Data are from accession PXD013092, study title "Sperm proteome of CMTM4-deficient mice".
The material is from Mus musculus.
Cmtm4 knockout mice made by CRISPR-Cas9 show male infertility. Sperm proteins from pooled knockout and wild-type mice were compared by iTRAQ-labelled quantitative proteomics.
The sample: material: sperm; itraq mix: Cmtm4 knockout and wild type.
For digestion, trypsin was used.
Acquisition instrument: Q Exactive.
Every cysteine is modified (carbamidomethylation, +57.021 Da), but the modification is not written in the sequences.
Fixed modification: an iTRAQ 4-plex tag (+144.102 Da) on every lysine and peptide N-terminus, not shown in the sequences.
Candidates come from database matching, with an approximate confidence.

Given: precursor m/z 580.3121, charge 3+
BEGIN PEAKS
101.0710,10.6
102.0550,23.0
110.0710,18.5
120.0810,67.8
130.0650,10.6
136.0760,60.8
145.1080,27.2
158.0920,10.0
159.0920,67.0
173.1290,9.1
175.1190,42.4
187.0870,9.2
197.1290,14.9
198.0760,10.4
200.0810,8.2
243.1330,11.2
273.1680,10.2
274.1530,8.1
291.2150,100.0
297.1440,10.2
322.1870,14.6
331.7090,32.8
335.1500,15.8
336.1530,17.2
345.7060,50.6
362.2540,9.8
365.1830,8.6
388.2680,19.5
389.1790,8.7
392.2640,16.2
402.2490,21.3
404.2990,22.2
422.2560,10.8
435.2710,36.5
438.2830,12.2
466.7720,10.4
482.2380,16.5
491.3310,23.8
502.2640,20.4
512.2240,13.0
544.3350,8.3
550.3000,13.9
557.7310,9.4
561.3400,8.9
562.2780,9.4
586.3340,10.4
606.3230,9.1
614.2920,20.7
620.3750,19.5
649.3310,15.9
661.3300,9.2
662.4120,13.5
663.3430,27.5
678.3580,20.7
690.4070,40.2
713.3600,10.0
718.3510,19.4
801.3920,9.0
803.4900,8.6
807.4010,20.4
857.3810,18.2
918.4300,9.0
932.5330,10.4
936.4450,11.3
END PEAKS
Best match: RLFELEEQDLFR (near certain)
PTMs: only the fixed ones
Mass error: -1.6 ppm
Explained intensity: 38%
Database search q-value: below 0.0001
Protein: EH domain-containing protein 2 (Ehd2, Q8BH64)
Organism: Mus musculus
Neutral mass: 1737.914 Da
Residues whose order the peaks leave open: R1-E4
Interpreted peaks: 101.0710 -> immonium Q, 102.0550 -> immonium E, 120.0810 -> immonium F, 145.1080 -> tag ion, 158.0920 -> y1-17, 175.1190 -> y1, 322.1870 -> y2, 345.7060 -> b4^2, 402.2490 -> b5^2, 435.2710 -> y3, 466.7720 -> b6^2, 544.3350 -> b3-17, 550.3000 -> y4, 661.3300 -> y5-17, 662.4120 -> a4, 678.3580 -> y5, 690.4070 -> b4, 803.4900 -> b5, 807.4010 -> y6, 918.4300 -> y7-18, 932.5330 -> b6, 936.4450 -> y7